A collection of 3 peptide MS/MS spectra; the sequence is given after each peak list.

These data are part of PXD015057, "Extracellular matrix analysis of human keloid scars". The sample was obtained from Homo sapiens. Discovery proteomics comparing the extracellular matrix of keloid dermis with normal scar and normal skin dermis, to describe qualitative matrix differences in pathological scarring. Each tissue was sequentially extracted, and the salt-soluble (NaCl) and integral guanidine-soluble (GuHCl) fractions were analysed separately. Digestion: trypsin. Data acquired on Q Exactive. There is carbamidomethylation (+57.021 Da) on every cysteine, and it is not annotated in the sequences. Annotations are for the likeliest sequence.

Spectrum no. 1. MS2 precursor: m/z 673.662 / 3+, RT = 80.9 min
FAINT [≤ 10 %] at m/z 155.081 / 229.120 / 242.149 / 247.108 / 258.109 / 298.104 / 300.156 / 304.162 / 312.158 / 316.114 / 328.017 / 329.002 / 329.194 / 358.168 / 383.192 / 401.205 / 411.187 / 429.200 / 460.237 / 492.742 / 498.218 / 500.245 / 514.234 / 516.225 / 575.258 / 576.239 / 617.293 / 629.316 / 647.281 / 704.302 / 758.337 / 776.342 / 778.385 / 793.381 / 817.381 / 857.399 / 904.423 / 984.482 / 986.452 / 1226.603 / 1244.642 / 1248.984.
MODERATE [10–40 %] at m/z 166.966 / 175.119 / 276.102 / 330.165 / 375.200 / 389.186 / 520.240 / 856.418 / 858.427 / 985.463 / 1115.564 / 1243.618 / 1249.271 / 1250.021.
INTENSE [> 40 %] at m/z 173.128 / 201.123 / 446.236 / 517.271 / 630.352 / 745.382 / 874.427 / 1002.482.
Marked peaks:
173.128	a2
175.119	y1
201.123	b2
229.120	DL internal
242.149	QL internal
258.109	QE internal
276.102	M(ox)Q internal
298.104	EAD-H2O internal
300.156	ADL internal
304.162	y2
312.158	b3-H2O
316.114	EAD internal
330.165	b3
358.168	y3-NH3
375.200	y3
383.192	b4-H2O
389.186	LM(ox)Q internal
401.205	b4
429.200	y8-NH3(2+)
446.236	y4
492.742	y9-H2O(2+)
498.218	b5-H2O
500.245	y5-NH3
516.225	b5
517.271	y5
629.316	b6
630.352	y6
745.382	y7
758.337	b7-H2O
776.342	b7
856.418	y8-H2O
857.399	y8-NH3
874.427	y8
984.482	y9-H2O
985.463	y9-NH3
1002.482	y9
1115.564	y10
1226.603	y11-NH3
1243.618	y11
ID: SLEADLM(ox)QLQEDLAAAER
Confidence: 0.99
Bond coverage: 16 of 17; Protein match: Myosin-11 (MYH11, P35749); Residues: 1684-1701; Neutral mass: 2017.964 Da; Residues whose order the peaks leave open: S1-L2

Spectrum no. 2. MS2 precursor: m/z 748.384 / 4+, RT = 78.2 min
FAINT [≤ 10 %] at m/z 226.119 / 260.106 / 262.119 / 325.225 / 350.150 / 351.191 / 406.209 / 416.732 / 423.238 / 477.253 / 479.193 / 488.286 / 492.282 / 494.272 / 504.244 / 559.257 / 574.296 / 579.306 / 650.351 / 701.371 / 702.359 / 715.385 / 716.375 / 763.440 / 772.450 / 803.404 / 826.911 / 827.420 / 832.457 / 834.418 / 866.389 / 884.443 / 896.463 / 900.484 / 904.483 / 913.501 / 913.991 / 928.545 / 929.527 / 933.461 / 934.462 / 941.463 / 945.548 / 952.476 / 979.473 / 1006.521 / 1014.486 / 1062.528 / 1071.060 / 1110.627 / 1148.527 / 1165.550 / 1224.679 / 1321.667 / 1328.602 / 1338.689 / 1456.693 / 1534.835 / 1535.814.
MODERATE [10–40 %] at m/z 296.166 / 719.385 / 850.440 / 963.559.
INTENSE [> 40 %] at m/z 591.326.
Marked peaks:
226.119	QP internal
260.106	MQ internal
262.119	FN internal
296.166	y5(2+)
325.225	PVK internal
350.150	YW internal
351.191	y6-H2O(2+)
406.209	y3-NH3
416.732	b8-H2O(2+)
423.238	y3
477.253	y4-NH3
479.193	YWE internal
488.286	PVKY internal
492.282	b4
494.272	y4
574.296	y5-NH3
579.306	b5
591.326	y5
650.351	b6
701.371	y6-H2O
702.359	y6-NH3
719.385	y6
763.440	b7
826.911	y13(2+)
832.457	b8-H2O
850.440	y7
904.483	b16-H2O(2+)
913.501	b16(2+)
945.548	b9-H2O
963.559	b9
979.473	y8
1006.521	b17(2+)
1014.486	y16(2+)
1062.528	b18-NH3(2+)
1071.060	b18(2+)
1110.627	b10
1148.527	y9-NH3
1165.550	y9
1224.679	b11
1321.667	b12-NH3
1328.602	y10
1338.689	b12
1456.693	y11
1534.835	b14
ID: KSLYSAISLFNNPVKYWEMQPATFR
Confidence: 0.99
Bond coverage: 17 of 24; Protein match: Asporin (ASPN, Q9BXN1); Residues: 341-365; Neutral mass: 2989.507 Da; Residues whose order the peaks leave open: K1-Y4, S8-L9, P13-V14, T23-R25

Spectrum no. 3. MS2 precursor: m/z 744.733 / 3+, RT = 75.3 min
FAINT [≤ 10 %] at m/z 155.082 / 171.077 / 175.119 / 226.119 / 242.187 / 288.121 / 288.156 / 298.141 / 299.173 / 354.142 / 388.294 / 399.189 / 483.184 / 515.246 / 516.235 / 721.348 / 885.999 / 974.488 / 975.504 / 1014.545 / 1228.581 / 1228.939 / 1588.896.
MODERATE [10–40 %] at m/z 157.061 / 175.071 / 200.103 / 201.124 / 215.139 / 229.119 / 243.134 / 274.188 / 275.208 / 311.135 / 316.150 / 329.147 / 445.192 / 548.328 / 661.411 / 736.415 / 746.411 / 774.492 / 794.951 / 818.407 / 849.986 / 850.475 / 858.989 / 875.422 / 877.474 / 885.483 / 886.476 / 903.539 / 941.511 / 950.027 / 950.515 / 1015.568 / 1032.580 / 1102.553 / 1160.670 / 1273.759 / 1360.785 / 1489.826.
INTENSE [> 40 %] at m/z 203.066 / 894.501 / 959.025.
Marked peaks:
175.071	a2
200.103	AQ internal
201.124	SL internal
203.066	b2
215.139	LE-CO internal
229.119	DL internal
242.187	LK internal
243.134	LE internal
275.208	y2
288.156	a3
298.141	b3-H2O
299.173	AQV internal
311.135	EAQ-H2O internal
316.150	b3
329.147	EAQ internal
388.294	y3
445.192	b4
516.235	b5
548.328	y4
661.411	y5
721.348	b13-NH3(2+)
736.415	y12-H2O(2+)
774.492	y6
794.951	y13(2+)
849.986	y14-H2O(2+)
850.475	y14-NH3(2+)
858.989	y14(2+)
885.483	y15-H2O(2+)
885.999	y15-NH3(2+)
894.501	y15(2+)
903.539	y7
950.027	y16-H2O(2+)
950.515	y16-NH3(2+)
959.025	y16(2+)
1014.545	y8-H2O
1015.568	y17(2+)
1032.580	y8
1160.670	y9
1273.759	y10
1360.785	y11
1489.826	y12
1588.896	y13
ID: SDLEAQVESLKEELLCLKK
Confidence: 0.99
Bond coverage: 16 of 18; Protein match: Keratin, type I cuticular Ha5 (KRT35, Q92764); Residues: 215-233; Neutral mass: 2231.177 Da; Residues whose order the peaks leave open: S1-D2